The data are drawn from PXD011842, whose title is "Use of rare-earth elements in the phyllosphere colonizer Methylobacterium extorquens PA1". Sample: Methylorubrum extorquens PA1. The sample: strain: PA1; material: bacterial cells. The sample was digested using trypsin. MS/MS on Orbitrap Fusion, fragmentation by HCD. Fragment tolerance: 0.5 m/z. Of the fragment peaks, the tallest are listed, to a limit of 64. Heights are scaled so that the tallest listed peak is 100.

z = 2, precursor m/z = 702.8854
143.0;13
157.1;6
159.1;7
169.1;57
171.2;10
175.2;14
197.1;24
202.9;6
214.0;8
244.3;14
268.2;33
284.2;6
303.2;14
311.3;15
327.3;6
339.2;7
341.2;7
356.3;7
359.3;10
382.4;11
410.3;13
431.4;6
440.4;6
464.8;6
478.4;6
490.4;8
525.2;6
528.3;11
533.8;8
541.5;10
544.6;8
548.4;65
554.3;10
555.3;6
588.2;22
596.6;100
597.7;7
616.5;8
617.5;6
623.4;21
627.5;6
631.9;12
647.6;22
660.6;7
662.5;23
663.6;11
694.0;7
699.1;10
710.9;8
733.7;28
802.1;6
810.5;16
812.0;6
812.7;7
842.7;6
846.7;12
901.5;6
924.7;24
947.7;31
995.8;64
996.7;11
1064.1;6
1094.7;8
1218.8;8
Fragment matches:
175.2,y1
548.4,y4
647.6,y5
810.5,y6
924.7,y7
995.8,y8
1094.7,y9
596.6,y10^2+
631.9,y11^2+
143.0,b2
214.0,b3
311.3,b4
410.3,b5
157.1,y1-H2O
382.4,a5
694.0,precursor-H2O^2+
996.7,y8 isotope
Sequence: AAAPVANYVPYIR - 99%
Modifications: none
Molecular formula: C66H101N17O17
Bonds covered: 9 of 12
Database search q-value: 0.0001
Protein: Endoribonuclease L-PSP (BK022_25960, A0A1S1P1T9)
Organism: Methylorubrum extorquens
Observed mass: 1403.756 Da